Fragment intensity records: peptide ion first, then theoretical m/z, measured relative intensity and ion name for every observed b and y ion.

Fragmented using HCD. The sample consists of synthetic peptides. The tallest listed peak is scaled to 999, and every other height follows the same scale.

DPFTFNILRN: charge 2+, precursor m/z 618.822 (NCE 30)
213.0870, 420 b2; 289.1619, 210 y2; 360.1554, 330 b3
402.2459, 180 y3; 461.2031, 210 b4; 515.3300, 150 y4
552.7955, 150 b9²⁺; 561.3087, 190 y9²⁺; 629.3729, 490 y5
722.3144, 40 b6; 776.4413, 839 y6; 835.3985, 40 b7
877.4890, 999 y7; 1024.5575, 400 y8

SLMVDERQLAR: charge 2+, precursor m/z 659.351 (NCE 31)
175.1190, 300 y1; 201.1234, 240 b2; 246.1561, 50 y2
322.2036, 210 y5²⁺; 359.2401, 20 y3; 386.7249, 999 y6²⁺
431.2323, 20 b4; 444.2383, 60 y7²⁺; 487.2987, 70 y4
493.7725, 40 y8²⁺; 559.2928, 80 y9²⁺; 615.8348, 20 y10²⁺
675.3018, 10 b6; 772.4424, 20 y6; 831.4029, 20 b7
959.4615, 20 b8; 1072.5455, 50 b9; 1143.5826, 210 b10

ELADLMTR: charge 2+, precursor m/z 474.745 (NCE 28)
175.1190, 90 y1; 243.1339, 170 b2; 260.6492, 40 y4²⁺
276.1666, 330 y2; 353.6812, 30 y6²⁺; 407.2071, 709 y3
410.2233, 10 y7²⁺; 429.1980, 10 b4; 520.2912, 689 y4
635.3181, 719 y5; 706.3552, 999 y6; 819.4393, 40 y7

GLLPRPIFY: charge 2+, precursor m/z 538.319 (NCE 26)
171.1128, 160 b2; 182.0812, 180 y1; 284.1969, 140 b3
329.1496, 100 y2; 396.7238, 140 y6²⁺; 447.7816, 30 b8²⁺
453.2658, 120 y7²⁺; 537.3508, 20 b5; 539.2864, 20 y4
695.3875, 20 y5; 747.4875, 150 b7; 792.4403, 999 y6
894.5560, 200 b8; 905.5244, 100 y7

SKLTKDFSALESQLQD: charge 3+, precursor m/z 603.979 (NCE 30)
134.0448, 737 y1; 216.1343, 404 b2; 262.1034, 717 y2
329.2183, 121 b3; 375.1874, 121 y3; 430.2660, 151 b4
489.7664, 161 b9²⁺; 546.3084, 343 b10²⁺; 558.3610, 81 b5
610.8297, 827 b11²⁺; 654.3457, 686 b12²⁺; 673.3879, 101 b6
718.3750, 999 b13²⁺; 774.9171, 172 b14²⁺; 820.4564, 101 b7
907.4883, 61 b8; 978.5255, 172 b9; 1091.6095, 212 b10
1220.6521, 192 b11; 1307.6842, 40 b12; 1435.7427, 40 b13

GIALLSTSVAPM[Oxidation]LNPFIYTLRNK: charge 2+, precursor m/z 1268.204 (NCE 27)
242.1499, 219 b3; 355.2340, 312 b4; 417.2568, 62 y3
468.3181, 125 b5; 530.3409, 62 y4; 555.3501, 125 b6
631.3886, 187 y5; 656.3978, 62 b7; 743.4298, 62 b8
794.4519, 312 y6; 811.9398, 62 y13²⁺; 842.4982, 62 b9
847.4584, 31 y14²⁺; 913.5353, 250 b10; 940.5085, 62 y16²⁺
991.0324, 94 y17²⁺; 1034.5485, 125 y18²⁺; 1091.0905, 94 y19²⁺
1151.6571, 375 y9; 1183.1510, 125 y21²⁺; 1195.1510, 31 b22²⁺
1265.7001, 187 y10; 1384.7505, 62 b14; 1622.8723, 999 y13
1693.9094, 500 y14; 1792.9778, 125 y15; 1880.0099, 94 y16

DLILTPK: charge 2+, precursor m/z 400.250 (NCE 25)
147.1128, 40 y1; 229.1183, 350 b2; 244.1656, 320 y2
286.1943, 50 y5²⁺; 342.2024, 70 b3; 342.7364, 10 y6²⁺
345.2133, 200 y3; 458.2973, 360 y4; 571.3813, 999 y5
684.4655, 30 y6

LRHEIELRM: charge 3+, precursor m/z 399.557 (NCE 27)
150.0583, 100 y1; 204.1293, 120 b3²⁺; 268.6506, 420 b4²⁺
270.1924, 180 b2; 306.1594, 80 y2; 325.1927, 130 b5²⁺
331.1887, 30 y5²⁺; 389.7140, 90 b6²⁺; 407.2514, 460 b3
419.2435, 460 y3; 464.2395, 70 y7²⁺; 524.3065, 20 b8²⁺
536.2939, 649 b4; 542.2900, 150 y8²⁺; 548.2861, 999 y4
649.3780, 40 b5; 661.3702, 370 y5; 778.4206, 20 b6
790.4128, 110 y6

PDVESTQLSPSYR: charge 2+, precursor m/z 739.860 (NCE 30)
175.1190, 70 y1; 213.0870, 999 b2; 312.1554, 549 b3
338.1823, 20 y2; 425.2143, 40 y3; 441.1980, 410 b4
522.2671, 589 y4; 528.2300, 120 b5; 609.2991, 719 y5
629.2777, 40 b6; 722.3832, 529 y6; 757.3363, 100 b7
850.4418, 410 y7; 870.4203, 80 b8; 951.4894, 470 y8
957.4524, 40 b9; 1038.5215, 889 y9; 1167.5641, 619 y10
1266.6324, 310 y11; 1381.6594, 230 y12

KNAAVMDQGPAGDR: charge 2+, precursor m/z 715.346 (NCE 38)
175.1190, 639 y1; 243.1452, 220 b2; 314.1823, 170 b3
347.1674, 90 y3; 385.2194, 120 b4; 484.2878, 100 b5
515.2573, 180 y5; 572.2787, 280 y6; 700.3373, 999 y7
815.3642, 330 y8; 946.4047, 839 y9; 1045.4731, 669 y10
1116.5103, 559 y11; 1187.5474, 569 y12; 1301.5903, 519 y13